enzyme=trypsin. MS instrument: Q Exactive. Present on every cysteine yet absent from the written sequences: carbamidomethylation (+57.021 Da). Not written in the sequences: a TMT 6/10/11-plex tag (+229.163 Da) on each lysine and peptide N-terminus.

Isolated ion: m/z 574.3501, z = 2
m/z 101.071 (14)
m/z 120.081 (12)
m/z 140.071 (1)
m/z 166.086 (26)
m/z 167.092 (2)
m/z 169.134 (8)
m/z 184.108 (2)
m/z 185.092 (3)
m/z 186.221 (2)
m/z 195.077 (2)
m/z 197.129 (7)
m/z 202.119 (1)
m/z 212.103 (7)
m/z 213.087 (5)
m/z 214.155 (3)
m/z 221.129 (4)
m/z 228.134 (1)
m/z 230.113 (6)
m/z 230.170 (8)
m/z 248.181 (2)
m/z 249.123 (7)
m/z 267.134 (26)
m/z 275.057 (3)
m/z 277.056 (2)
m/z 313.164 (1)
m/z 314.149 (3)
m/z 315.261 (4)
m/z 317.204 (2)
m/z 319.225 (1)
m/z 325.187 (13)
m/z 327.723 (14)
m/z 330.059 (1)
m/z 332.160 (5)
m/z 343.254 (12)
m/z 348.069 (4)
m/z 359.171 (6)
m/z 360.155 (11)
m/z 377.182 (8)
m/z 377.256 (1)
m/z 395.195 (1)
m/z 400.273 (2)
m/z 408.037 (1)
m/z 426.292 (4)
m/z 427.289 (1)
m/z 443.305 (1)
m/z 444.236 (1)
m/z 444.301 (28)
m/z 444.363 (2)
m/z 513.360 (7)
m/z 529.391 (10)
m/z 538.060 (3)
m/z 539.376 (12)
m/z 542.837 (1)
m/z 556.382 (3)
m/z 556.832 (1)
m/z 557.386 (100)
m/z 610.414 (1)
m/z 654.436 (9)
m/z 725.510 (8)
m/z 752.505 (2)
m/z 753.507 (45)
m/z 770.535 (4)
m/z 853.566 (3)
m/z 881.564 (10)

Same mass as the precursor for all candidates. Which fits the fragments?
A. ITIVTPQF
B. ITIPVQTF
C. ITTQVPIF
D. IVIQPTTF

B, namely ITIPVQTF.

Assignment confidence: secure, 99%
What each peak is: 101.071 (imm. Q); 120.081 (imm. F); 166.086 (y1); 167.092 (y1 M+1); 169.134 (int(PV-CO)); 197.129 (int(PV)); 202.119 (int(QT-CO)); 212.103 (int(QT-H2O)); 228.134 (int(VQ)); 230.113 (int(QT)); 230.170 (intact tag); 249.123 (y2-H2O); 267.134 (y2); 315.261 (a1); 325.187 (int(PVQ)); 343.254 (b1); 377.182 (y3-H2O); 395.195 (y3); 426.292 (b2-H2O); 444.301 (b2); 529.391 (a3); 539.376 (b3-H2O); 557.386 (b3); 654.436 (b4); 725.510 (a5); 753.507 (b5); 853.566 (a6); 881.564 (b6)